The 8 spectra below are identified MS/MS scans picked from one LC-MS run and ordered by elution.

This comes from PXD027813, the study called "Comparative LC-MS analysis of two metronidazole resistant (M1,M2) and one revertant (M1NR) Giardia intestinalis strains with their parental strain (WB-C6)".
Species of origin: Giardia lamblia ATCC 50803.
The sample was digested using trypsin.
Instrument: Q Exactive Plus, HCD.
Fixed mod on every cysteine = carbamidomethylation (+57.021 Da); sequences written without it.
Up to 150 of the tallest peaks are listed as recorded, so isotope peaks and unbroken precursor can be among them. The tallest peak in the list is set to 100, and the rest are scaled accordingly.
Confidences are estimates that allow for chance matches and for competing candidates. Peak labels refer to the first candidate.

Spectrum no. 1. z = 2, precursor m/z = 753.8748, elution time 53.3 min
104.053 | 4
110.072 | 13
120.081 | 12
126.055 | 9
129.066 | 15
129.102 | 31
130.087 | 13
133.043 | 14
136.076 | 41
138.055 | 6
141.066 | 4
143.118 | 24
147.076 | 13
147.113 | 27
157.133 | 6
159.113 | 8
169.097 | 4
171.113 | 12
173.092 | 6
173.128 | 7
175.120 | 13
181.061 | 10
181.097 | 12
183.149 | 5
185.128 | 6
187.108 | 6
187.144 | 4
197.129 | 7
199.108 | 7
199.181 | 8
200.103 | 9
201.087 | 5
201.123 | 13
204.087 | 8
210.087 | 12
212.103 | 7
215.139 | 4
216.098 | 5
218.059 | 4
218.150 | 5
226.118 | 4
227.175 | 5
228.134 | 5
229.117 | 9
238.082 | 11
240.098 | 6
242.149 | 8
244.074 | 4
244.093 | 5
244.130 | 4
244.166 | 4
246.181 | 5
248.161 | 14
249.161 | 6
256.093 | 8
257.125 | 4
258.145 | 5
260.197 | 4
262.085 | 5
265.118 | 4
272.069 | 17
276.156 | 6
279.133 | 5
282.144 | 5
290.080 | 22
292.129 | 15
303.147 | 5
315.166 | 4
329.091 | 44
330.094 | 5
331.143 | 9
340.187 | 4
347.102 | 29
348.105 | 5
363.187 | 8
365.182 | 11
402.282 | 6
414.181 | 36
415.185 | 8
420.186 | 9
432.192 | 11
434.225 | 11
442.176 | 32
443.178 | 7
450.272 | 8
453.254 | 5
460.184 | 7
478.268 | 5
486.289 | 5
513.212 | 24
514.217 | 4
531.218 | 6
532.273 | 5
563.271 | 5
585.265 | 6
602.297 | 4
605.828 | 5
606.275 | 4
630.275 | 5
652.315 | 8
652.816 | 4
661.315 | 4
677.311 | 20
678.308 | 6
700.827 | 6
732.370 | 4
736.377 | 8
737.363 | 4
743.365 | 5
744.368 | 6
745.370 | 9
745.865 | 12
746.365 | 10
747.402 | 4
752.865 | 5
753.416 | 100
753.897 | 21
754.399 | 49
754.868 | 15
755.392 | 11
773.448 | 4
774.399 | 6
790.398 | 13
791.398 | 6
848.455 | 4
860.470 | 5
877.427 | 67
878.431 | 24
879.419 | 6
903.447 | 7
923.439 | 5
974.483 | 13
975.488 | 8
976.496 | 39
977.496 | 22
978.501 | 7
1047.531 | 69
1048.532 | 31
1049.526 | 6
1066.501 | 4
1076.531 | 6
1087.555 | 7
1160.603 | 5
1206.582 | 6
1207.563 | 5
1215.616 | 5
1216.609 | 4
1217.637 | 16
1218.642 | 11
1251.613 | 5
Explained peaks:
y1 +K 147.113
y2 +A 218.150
y5 +AEN 532.273
y6 +E 661.315
y7 +L 774.399
y8 +E 903.447
y9 +A 974.483
y10 +I 1087.555
y11 +Q 1215.616
b2 +YQ 292.129
b3 +Q 420.186
y1-H2O 129.102
y1-NH3 130.087
y2-NH3 201.123
y3-NH3 315.166
precursor-NH3(2+) 745.370
Imm-Y 136.076
precursor-NH3(2+)+i 745.865
precursor-NH3(2+)+2i 746.365
y9+i 975.488
y11+i 1216.609
Peptide: YQQIAELEAENAK (90%)
Error: -0.8 ppm
Explained intensity: 15%
Protein match: Ankyrin repeat protein 3 (GL50803_0014800, A0A644EYB1)
Residues: 319-331

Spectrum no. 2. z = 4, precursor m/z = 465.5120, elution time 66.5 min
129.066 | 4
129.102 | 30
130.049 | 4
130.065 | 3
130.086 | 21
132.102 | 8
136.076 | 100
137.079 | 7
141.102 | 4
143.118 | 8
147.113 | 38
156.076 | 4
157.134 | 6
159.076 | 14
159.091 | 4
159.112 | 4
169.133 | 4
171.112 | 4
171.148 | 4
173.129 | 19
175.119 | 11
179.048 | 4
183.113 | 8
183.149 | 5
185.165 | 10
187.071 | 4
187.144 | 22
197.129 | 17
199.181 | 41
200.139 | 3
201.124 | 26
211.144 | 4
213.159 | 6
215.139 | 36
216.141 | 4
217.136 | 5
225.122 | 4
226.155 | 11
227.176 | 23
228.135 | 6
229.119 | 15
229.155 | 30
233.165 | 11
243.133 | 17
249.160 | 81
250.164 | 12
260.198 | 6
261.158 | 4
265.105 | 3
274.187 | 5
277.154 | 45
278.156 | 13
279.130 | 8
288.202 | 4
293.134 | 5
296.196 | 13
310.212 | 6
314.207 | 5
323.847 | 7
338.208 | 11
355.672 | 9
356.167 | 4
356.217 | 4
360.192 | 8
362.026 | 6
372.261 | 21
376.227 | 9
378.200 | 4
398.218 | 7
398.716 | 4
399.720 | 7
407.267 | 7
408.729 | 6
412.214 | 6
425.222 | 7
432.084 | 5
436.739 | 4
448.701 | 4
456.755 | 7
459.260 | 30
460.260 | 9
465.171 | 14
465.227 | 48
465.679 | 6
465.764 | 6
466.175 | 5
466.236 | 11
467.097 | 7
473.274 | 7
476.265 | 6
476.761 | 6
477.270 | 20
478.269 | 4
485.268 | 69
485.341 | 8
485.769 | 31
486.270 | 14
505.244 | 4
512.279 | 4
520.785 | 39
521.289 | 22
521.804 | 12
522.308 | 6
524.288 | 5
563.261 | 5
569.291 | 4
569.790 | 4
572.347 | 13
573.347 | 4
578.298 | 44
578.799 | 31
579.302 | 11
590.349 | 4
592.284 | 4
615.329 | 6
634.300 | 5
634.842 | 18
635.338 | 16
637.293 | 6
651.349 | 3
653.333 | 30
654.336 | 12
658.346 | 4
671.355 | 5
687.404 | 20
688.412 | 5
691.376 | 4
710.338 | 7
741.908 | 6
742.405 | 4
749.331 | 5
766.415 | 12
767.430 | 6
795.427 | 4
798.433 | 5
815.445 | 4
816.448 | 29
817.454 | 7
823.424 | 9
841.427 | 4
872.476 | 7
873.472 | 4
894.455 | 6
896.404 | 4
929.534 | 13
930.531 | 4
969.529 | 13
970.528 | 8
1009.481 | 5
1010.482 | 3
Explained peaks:
y1 +K 147.113
y2 +I 260.198
y3 +F 407.267
y6 +HRD 815.445
y7 +G 872.476
y7(2+) 436.739
y8 +P 969.529
y8(2+) 485.268
y8(3+) 323.847
y9(2+) +A 520.785
y10(2+) +D 578.298
y11(2+) +I 634.842
y12(2+) +I 691.376
y13(2+) +T 741.908
b2 +YI 277.154
b3 +V 376.227
b4 +T 477.270
b5 +I 590.349
y1-H2O 129.102
y1-NH3 130.086
y6-NH3 798.433
y6-NH3(2+) 399.720
y8-H2O(2+) 476.265
y9-NH3(2+) 512.279
y10-H2O(2+) 569.291
b4-H2O 459.260
b5-H2O 572.347
a2 249.160
internal DA-CO 159.076
internal VT-CO 173.129
internal VT-H2O 183.113
internal IV-CO 185.165
internal DA 187.071
internal TI-CO 187.144
internal TI-H2O 197.129
internal II-CO 199.181
internal VT 201.124
internal IV 213.159
internal TI 215.139
internal II 227.176
internal ID 229.119
internal FI-CO 233.165
internal FI 261.158
internal IVT-H2O 296.196
internal IVT 314.207
internal PGHRDF 710.338
Imm-Y 136.076
Imm-Y+i 137.079
internal TI+i 216.141
a2+i 250.164
b2+i 278.156
b4-H2O+i 460.260
b4+i 478.269
y8(2+)+i 485.769
y8(2+)+2i 486.270
y9(2+)+i 521.289
y10-H2O(2+)+i 569.790
b5-H2O+i 573.347
y10(2+)+i 578.799
y10(2+)+2i 579.302
y11(2+)+i 635.338
y13(2+)+i 742.405
y6+i 816.448
y6+2i 817.454
y7+i 873.472
y8+i 970.528
Peptide: YIVTIIDAPGHRDFIK at M+1 (99%)
Explained intensity: 65%

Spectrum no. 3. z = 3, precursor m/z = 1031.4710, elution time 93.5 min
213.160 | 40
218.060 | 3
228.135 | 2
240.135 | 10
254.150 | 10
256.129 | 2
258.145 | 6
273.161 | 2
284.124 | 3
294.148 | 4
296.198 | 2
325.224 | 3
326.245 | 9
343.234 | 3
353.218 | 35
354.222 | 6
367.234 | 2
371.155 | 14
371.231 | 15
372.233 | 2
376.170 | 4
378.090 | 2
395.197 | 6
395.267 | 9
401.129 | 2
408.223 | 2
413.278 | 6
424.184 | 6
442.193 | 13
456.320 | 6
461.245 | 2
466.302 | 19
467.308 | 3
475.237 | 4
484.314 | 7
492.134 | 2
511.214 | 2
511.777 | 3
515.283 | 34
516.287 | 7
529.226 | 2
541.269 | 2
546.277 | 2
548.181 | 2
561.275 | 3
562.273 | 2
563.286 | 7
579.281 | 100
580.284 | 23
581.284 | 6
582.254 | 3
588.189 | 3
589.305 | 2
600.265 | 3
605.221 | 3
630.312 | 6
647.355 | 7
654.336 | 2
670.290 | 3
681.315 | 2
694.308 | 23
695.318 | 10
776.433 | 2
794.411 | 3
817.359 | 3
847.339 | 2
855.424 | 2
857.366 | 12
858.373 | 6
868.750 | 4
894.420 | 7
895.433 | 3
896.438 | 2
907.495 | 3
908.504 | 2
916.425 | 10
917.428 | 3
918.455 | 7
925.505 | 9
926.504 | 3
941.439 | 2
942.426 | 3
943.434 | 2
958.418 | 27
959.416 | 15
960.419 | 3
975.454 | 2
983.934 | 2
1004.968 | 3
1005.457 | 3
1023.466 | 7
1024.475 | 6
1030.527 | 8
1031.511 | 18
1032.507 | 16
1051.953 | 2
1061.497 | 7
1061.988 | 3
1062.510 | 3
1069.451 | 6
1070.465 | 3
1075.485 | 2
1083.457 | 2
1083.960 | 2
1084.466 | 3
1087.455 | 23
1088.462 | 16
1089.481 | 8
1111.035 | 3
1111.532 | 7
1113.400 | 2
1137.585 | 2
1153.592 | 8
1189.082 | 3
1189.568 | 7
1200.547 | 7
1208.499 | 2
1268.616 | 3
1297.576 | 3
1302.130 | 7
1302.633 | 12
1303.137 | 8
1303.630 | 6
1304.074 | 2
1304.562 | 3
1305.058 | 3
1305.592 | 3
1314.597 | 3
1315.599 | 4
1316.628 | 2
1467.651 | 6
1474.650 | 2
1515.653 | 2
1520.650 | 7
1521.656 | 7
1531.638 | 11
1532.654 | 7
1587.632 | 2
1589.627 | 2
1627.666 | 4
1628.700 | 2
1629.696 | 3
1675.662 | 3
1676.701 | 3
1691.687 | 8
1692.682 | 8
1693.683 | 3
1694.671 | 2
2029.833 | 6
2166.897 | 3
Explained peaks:
y2 +M[Oxidation]K 294.148
y3 +T 395.197
y5 +PS 579.281
y6 +D 694.308
y7 +Y 857.366
y8 +T 958.418
y9 +E 1087.455
y10 +L 1200.547
y11 +N 1314.597
y13 +GC 1531.638
y14 +C 1691.687
y18(2+) 1083.457
b2 +VI 213.160
b3 +I 326.245
b4 +S 413.278
b5 +A 484.314
b10 925.505
b12 +PM 1153.592
y5-CH4SO 515.283
y5-H2O 561.275
y6-CH4SO 630.312
y8-CH4SO 894.420
y9-CH4SO 1023.466
y9-H2O 1069.451
y11-NH3 1297.576
y13-CH4SO 1467.651
y14-CH4SO 1627.666
b4-H2O 395.267
b5-H2O 466.302
b10-H2O 907.495
a5 456.320
internal CG 218.060
internal NL 228.135
internal SAP 256.129
internal DAP 284.124
internal PSAD 371.155
internal PMF 376.170
internal CGC 378.090
internal PSADA 442.193
internal PMFV 475.237
internal CGCN 492.134
b5-H2O+i 467.308
y5-CH4SO+i 516.287
y5-H2O+i 562.273
y5+i 580.284
y5+2i 581.284
y7+i 858.373
b10-H2O+i 908.504
b10+i 926.504
y8+i 959.416
y8+2i 960.419
y9-CH4SO+i 1024.475
y18(2+)+i 1083.960
y18(2+)+2i 1084.466
y9+i 1088.462
y11+i 1315.599
y13+i 1532.654
y14+i 1692.682
y14+2i 1693.683
Peptide: VIISAPSADAPMFVCGCNLETYDPSTM[Oxidation]K at M+2 (99%)
Explained intensity: 59%

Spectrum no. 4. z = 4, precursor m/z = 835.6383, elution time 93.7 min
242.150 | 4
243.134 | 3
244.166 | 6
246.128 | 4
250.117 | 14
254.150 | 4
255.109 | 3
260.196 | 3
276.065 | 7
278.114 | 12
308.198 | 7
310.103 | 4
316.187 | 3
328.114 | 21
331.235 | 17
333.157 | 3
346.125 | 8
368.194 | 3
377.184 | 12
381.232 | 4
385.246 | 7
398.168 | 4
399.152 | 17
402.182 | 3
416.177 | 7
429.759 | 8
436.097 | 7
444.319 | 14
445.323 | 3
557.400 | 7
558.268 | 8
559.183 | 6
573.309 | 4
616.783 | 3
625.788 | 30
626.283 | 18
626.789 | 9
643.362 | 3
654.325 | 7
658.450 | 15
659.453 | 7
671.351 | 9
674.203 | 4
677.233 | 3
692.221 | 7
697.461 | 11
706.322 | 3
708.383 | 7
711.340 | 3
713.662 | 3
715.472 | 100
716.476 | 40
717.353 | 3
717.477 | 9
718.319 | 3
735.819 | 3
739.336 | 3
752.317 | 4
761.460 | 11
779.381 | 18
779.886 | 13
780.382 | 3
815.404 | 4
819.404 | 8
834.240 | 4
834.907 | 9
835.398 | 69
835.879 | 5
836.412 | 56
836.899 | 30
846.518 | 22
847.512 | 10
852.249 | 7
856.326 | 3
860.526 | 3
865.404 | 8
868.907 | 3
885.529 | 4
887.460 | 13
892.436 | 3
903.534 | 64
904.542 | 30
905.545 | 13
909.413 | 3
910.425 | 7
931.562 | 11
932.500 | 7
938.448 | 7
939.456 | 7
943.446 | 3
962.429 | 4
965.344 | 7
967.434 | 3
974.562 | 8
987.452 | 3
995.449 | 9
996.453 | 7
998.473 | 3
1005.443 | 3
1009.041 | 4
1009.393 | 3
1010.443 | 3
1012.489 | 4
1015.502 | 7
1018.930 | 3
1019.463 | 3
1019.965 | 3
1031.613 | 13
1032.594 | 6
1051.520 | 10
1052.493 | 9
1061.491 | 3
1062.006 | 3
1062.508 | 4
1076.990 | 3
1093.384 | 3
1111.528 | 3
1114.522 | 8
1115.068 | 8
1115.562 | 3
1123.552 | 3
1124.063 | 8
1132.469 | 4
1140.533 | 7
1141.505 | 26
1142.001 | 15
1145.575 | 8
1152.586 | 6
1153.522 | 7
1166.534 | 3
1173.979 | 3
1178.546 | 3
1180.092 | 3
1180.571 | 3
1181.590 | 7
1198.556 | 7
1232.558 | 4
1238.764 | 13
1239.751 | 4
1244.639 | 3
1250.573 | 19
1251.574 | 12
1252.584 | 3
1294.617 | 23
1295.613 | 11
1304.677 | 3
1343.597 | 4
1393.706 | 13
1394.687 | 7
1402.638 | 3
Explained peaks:
y3 +IAK 331.235
y4 +L 444.319
y5 +L 557.400
y6 +T 658.450
y7 +G 715.472
y8 +M 846.518
y9 +G 903.534
y10 +A 974.562
y29(3+) 998.473
b3 +ESE 346.125
b6 +ACD 692.221
b7 +C 852.249
b8 +L 965.344
b9 +Q 1093.384
y7-H2O 697.461
y9-H2O 885.529
y19-NH3(2+) 892.436
y23-NH3(2+) 1115.068
b3-H2O 328.114
b4-H2O 399.152
b5-H2O 559.183
b6-H2O 674.203
b22-H2O(2+) 1173.979
internal QGF 333.157
internal GTLL 385.246
internal CLQ 402.182
internal CDC 436.097
y4+i 445.323
y6+i 659.453
y7+i 716.476
y7+2i 717.477
y9+i 904.542
y9+2i 905.545
y23-NH3(2+)+i 1115.562
Peptide: ESEACDCLQGFQICHSLGGGTGAGMGTLLIAK at M+1 (90%)
Explained intensity: 35%
Protein match: Tubulin beta chain (GL50803_00101291, A8BEI6)
Residues: 123-154

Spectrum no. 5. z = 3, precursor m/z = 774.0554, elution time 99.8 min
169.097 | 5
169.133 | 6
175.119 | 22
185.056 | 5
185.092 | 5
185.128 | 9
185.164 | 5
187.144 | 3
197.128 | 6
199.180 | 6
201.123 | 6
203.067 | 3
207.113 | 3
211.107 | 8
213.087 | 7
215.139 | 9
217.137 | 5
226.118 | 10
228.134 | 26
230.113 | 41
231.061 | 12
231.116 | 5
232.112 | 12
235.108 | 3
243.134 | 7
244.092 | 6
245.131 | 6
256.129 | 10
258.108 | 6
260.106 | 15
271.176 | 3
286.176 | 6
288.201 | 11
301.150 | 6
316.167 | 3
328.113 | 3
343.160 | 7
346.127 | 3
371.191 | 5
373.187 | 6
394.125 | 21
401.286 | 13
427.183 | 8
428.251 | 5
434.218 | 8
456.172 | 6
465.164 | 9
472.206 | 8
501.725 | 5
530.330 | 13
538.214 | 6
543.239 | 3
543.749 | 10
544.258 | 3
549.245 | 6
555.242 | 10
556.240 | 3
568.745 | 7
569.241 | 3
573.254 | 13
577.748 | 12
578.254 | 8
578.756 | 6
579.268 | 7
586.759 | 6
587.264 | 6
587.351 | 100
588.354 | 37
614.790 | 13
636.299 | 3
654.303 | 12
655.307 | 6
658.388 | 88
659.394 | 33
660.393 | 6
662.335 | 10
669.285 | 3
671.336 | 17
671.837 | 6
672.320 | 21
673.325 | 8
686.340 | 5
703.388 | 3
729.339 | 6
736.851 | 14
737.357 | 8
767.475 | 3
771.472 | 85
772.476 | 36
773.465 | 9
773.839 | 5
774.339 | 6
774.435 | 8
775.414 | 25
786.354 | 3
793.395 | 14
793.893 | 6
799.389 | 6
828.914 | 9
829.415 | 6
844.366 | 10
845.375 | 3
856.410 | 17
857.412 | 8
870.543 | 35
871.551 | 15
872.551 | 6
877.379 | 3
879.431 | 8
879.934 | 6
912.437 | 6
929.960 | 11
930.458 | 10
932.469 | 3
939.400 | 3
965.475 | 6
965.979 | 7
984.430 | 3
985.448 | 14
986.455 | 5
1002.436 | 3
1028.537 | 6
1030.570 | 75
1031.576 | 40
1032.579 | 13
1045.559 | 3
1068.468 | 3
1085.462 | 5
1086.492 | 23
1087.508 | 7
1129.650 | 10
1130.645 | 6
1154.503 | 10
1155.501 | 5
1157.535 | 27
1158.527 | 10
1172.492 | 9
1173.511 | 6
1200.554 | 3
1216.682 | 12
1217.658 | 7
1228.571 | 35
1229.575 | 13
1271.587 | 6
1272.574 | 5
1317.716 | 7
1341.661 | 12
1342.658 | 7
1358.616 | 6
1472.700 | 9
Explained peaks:
y1 +R 175.119
y2 +L 288.201
y3 +I 401.286
y4 +E 530.330
y5 +G 587.351
y6 +A 658.388
y7 +L 771.472
y8 +V 870.543
y9 +C 1030.570
y10 +V 1129.650
y11 +S 1216.682
y12 +T 1317.716
b2 +VQ 228.134
b3 +D 343.160
b4 +E 472.206
b5 +T 573.254
b6 +V 672.320
b7 +G 729.339
b8 +D 844.366
b10 +GT 1002.436
y2-NH3 271.176
b2-NH3 211.107
b5-H2O 555.242
b6-H2O 654.303
b10-H2O 984.430
b11-H2O 1085.462
b12-H2O 1172.492
b13-H2O 1271.587
b13-NH3 1272.574
internal LA 185.128
internal TV 201.123
internal EI-CO 215.139
internal VC-CO 232.112
internal EI 243.134
internal QD 244.092
internal AGE 258.108
internal VC 260.106
internal DET-H2O 328.113
internal DET 346.127
internal LAGE 371.191
internal CVL 373.187
b5-H2O+i 556.240
y5+i 588.354
b6-H2O+i 655.307
y6+i 659.394
y6+2i 660.393
b6+i 673.325
y7+i 772.476
b8+i 845.375
y8+i 871.551
y8+2i 872.551
y9+i 1031.576
y9+2i 1032.579
y10+i 1130.645
Peptide: VQDETVGDGTTSVCVLAGEILR at M+1 (99%)
Explained intensity: 54%
Protein match: CCT-beta (GL50803_0011397, A8BH31)
Residues: 85-106

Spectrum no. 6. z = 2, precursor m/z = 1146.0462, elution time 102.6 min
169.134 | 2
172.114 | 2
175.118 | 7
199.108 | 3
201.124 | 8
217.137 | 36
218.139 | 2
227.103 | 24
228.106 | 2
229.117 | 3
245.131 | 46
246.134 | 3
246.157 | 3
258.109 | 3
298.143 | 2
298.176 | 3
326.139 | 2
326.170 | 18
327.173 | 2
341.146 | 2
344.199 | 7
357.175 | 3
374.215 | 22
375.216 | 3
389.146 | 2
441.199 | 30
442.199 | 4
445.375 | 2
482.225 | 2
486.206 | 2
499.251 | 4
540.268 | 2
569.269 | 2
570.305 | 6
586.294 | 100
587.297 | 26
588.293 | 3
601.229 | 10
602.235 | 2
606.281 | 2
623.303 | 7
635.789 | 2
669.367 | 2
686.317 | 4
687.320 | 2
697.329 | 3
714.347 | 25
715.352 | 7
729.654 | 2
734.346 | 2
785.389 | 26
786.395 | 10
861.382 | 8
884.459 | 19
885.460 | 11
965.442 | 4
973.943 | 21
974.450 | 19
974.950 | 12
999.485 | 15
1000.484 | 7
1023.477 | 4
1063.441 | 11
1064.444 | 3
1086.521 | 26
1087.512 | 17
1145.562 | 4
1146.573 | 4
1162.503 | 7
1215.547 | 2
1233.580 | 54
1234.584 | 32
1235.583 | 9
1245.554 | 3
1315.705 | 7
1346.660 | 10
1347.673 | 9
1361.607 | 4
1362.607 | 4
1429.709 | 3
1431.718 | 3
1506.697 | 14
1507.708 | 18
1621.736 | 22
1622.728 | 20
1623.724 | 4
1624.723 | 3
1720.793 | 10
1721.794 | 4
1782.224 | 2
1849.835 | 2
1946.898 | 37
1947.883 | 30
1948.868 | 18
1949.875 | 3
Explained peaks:
y1 +R 175.118
y2 +A 246.157
y3 +Q 374.215
y5 +PD 586.294
y6 +Q 714.347
y7 +A 785.389
y8 +V 884.459
y9 +D 999.485
y10 +S 1086.521
y11 +F 1233.580
y12 +I 1346.660
y13 +C 1506.697
y14 +D 1621.736
y15 +V 1720.793
y16 +E 1849.835
y17 +P 1946.898
y17(2+) 973.943
y18(2+) +V 1023.477
b2 +MI 245.131
b3 +V 344.199
b5 +PE 570.305
b6 +V 669.367
y5-NH3 569.269
y6-NH3 697.329
y17-NH3(2+) 965.442
a2 217.137
internal PE-CO 199.108
internal EV-CO 201.124
internal PE 227.103
internal EV 229.117
internal VPE 326.170
internal QPD 341.146
internal DCI 389.146
internal PEVD 441.199
internal PEVDC 601.229
a2+i 218.139
internal PE+i 228.106
b2+i 246.134
internal VPE+i 327.173
y3+i 375.216
internal PEVD+i 442.199
y5+i 587.297
internal PEVDC+i 602.235
y6+i 715.352
y7+i 786.395
y8+i 885.460
y17(2+)+i 974.450
y17(2+)+2i 974.950
y9+i 1000.484
y11+i 1234.584
y11+2i 1235.583
y12+i 1347.673
y13+i 1507.708
y14+i 1622.728
y14+2i 1623.724
y14+3i 1624.723
y15+i 1721.794
Peptide: MIVPEVDCIFSDVAQPDQAR at M+1 (99%)
Explained intensity: 82%

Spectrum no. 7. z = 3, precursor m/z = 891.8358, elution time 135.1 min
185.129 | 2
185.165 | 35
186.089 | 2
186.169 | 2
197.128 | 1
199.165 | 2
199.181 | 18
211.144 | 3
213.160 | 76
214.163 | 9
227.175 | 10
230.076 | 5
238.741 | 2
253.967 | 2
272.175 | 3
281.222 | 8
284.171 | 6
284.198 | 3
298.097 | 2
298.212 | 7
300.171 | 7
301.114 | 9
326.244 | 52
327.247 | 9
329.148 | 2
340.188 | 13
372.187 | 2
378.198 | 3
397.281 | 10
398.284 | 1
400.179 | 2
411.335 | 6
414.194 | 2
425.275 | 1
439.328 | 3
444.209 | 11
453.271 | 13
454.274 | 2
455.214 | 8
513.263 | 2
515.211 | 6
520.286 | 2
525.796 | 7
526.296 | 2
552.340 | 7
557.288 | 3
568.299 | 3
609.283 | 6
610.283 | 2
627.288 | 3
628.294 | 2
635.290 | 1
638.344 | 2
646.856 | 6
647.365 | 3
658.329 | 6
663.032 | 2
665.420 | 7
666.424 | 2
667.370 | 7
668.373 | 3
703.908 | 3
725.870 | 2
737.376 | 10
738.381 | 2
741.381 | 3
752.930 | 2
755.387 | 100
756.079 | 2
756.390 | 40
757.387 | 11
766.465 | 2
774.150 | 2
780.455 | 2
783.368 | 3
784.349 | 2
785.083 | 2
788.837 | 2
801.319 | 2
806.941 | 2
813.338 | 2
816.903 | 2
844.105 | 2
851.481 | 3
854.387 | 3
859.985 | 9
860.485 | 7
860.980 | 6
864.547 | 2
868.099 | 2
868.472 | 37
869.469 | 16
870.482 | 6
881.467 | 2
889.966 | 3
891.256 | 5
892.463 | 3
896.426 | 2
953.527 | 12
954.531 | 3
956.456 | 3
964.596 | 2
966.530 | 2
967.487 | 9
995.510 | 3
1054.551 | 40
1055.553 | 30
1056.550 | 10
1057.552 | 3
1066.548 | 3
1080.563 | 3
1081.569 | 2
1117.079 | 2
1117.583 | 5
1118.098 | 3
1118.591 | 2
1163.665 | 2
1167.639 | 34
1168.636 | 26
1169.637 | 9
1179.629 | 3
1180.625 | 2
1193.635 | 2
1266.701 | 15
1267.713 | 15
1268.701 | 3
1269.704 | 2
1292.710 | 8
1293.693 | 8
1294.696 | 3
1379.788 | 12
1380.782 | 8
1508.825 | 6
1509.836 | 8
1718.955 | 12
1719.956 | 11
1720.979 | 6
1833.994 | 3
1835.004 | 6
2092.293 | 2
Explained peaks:
y2 +HK 284.171
y3 +C 444.209
y4 +L 557.288
y5 +T 658.329
y6 +P 755.387
y6(2+) 378.198
y7 +L 868.472
y8 +W 1054.551
y9 +L 1167.639
y10 +V 1266.701
y11 +L 1379.788
y12 +E 1508.825
y14 +PL 1718.955
y14(2+) 859.985
y15 +D 1833.994
y19(2+) 1117.079
b2 +LV 213.160
b3 +L 326.244
b4 +I 439.328
b9 953.527
b11 +PL 1163.665
b12 +E 1292.710
y6-H2O 737.376
y14-NH3(2+) 851.481
a2 185.165
a4 411.335
internal IA 185.129
internal AN 186.089
internal LI-CO 199.181
internal PL 211.144
internal LI 227.175
internal ND 230.076
internal LW-CO 272.175
internal CH 298.097
internal LIA 298.212
internal LW 300.171
internal AND 301.114
internal NDV 329.148
internal PLE 340.188
internal VLIA 397.281
internal LPTL 425.275
internal PLEL 453.271
internal DPLE 455.214
internal PLELV 552.340
internal PTLCH 609.283
internal PLELVL 665.420
a2+i 186.169
b2+i 214.163
b3+i 327.247
internal VLIA+i 398.284
internal PLEL+i 454.274
internal PTLCH+i 610.283
internal PLELVL+i 666.424
y6-H2O+i 738.381
y6+i 756.390
y6+2i 757.387
y14(2+)+i 860.485
y14(2+)+2i 860.980
y7+i 869.469
b9+i 954.531
y8+i 1055.553
y8+2i 1056.550
y8+3i 1057.552
y19(2+)+i 1117.583
y9+i 1168.636
y9+2i 1169.637
y10+i 1267.713
y11+i 1380.782
y12+i 1509.836
y14+i 1719.956
y15+i 1835.004
Peptide: LVLIANDVDPLELVLWLPTLCHK at M+2 (99%)
Explained intensity: 81%
Protein match: 60S ribosomal protein L7a (GL50803_0017244, A8BLL7)
Residues: 131-153

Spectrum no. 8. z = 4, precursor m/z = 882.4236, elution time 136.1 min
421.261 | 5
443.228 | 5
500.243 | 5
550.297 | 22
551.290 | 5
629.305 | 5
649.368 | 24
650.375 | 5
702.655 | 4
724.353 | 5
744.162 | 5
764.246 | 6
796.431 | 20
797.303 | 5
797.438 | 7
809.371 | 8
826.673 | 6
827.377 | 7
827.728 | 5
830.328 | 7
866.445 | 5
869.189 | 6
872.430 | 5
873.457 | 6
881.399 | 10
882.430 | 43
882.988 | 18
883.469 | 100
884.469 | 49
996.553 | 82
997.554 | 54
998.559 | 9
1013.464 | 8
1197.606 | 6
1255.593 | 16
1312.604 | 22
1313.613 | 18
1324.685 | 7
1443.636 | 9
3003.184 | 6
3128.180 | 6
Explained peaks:
y3 +FVR 421.261
y4 +E 550.297
y5 +V 649.368
y6 +F 796.431
y8 +IS 996.553
y12 1324.685
b5 500.243
b8 +PTE 827.377
b10 +AD 1013.464
b13 +LAD 1312.604
b14 +M 1443.636
y7-NH3 866.445
b8-H2O 809.371
y5+i 650.375
y6+i 797.438
y8+i 997.554
y8+2i 998.559
b13+i 1313.613
Peptide: SLGQNPTEADLADMINSIDTDGN[Deamidated]GVISFVEFVR at M+1 (85%)
Explained intensity: 49%
Protein match: Calmodulin (GL50803_005333, E2RTT2)
Residues: 43-75